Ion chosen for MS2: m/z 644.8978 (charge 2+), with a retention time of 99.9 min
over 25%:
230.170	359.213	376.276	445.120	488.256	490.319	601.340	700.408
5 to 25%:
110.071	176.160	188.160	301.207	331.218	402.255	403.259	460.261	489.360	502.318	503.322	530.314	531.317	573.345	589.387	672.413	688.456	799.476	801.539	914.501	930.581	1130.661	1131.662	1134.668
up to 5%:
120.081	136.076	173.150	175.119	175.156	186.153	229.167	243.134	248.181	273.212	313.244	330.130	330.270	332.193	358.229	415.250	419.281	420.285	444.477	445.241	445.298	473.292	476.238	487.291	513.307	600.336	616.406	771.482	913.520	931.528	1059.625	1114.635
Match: [TMT6plex]-EELVVNK[TMT6plex] [almost certain]
Mods: a TMT 6/10/11-plex tag on the N-terminus and a TMT 6/10/11-plex tag on K7
Calculated monoisotopic mass: 1287.7804 Da
Error: +0.5 ppm
Bond coverage: 6 of 6
Organism: Homo sapiens
Peptide ends: one end was not made by the enzyme
Interpreted peaks: 230.17 [intact tag] | 243.13 [int. EL] | 331.22 [a1] | 359.21 [b1] | 376.28 [y1] | 460.26 [a2] | 473.29 [y2-NH3] | 488.26 [b2] | 490.32 [y2] | 573.35 [a3] | 589.39 [y3] | 601.34 [b3] | 672.41 [a4] | 688.46 [y4] | 700.41 [b4] | 771.48 [a5] | 799.48 [b5] | 801.54 [y5] | 913.52 [b6] | 930.58 [y6]

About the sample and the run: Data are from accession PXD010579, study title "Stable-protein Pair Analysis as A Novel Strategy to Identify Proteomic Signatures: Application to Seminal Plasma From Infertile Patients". Sample from Homo sapiens. The study sought seminal plasma proteome signatures of infertile men grouped by semen parameters (normozoospermic, asthenozoospermic, oligozoospermic, azoospermic; 4 each). It used TMT 10-plex quantification in two multiplex pools, each with 8 patient samples plus a pooled internal control, and analysed stable-protein pairs. The single deposited run is one multiplexed pool mixing several patient groups. Experimental condition: material: seminal plasma. Protease for the digest: trypsin. The mass spectrometer used was LTQ Orbitrap Velos, with HCD as the fragmentation method.